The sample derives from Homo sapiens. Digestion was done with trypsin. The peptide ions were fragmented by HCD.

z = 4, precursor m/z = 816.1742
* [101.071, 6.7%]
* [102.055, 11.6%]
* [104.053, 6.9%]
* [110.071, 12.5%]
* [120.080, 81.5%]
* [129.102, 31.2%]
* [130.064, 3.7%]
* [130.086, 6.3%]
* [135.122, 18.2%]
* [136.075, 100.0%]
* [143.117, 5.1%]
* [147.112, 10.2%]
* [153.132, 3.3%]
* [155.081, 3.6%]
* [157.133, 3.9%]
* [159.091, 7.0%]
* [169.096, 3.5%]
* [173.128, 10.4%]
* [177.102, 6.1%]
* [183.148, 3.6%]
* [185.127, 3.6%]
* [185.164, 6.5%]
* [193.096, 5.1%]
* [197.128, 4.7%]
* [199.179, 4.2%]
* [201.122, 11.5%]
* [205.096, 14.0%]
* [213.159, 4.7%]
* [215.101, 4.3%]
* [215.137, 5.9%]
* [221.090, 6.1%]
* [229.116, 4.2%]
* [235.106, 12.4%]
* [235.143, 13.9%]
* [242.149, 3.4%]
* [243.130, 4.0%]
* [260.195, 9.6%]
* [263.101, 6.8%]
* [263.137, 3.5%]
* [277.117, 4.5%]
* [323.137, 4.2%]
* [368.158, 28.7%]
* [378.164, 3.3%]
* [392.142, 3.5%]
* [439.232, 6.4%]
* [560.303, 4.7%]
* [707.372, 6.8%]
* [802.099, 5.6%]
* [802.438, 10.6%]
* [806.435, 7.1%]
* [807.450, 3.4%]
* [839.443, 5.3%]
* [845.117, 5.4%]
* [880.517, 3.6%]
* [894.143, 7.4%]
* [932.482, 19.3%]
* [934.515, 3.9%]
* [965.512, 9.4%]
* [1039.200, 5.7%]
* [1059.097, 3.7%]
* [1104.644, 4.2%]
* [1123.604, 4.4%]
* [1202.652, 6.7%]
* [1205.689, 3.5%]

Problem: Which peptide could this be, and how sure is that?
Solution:
#1 FGYVDFESAEDLEKALELTGLKVFGNEIK, probability 0.90

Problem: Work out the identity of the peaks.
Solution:
102.06: Imm-E
120.08: Imm-F
129.10: y1-H2O
130.09: y1-NH3
136.08: Imm-Y
147.11: y1
157.13: int(AL-CO)
177.10: a2
185.13: int(AL)
193.10: int(GY-CO)
197.13: int(LT-H2O)
201.12: int(DL-CO)
205.10: b2
215.10: int(VD)
215.14: int(LT)
221.09: int(GY)
229.12: int(DL)
235.11: int(DF-CO)
235.14: int(YV-CO)
260.20: y2
263.10: int(DF)
263.14: int(YV)
277.12: int(FE)
368.16: b3
378.16: int(YVD)
392.14: int(DFE)
560.30: y5
707.37: y6
802.10: y22^3
802.44: y22^3 13C
806.44: y7
845.12: y23^3
880.52: y16^2
894.14: y24^3
932.48: y25^3
965.51: y26^3
1039.20: b28^3
1059.10: y19^2
1104.64: y10
1123.60: y20^2
1202.65: y22^2
1205.69: y11

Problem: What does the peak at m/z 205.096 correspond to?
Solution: Ion: b2. m/z: 205.096. Corresponds to the first 2 residues (FG), charge 1+.

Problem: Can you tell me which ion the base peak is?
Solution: The m/z 136.075 peak is Imm-Y, meaning the immonium ion of tyrosine.

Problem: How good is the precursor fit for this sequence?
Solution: The error is +5.6 ppm relative to the theoretical m/z of 816.1696.

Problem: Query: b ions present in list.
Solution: b2, b3 and b28.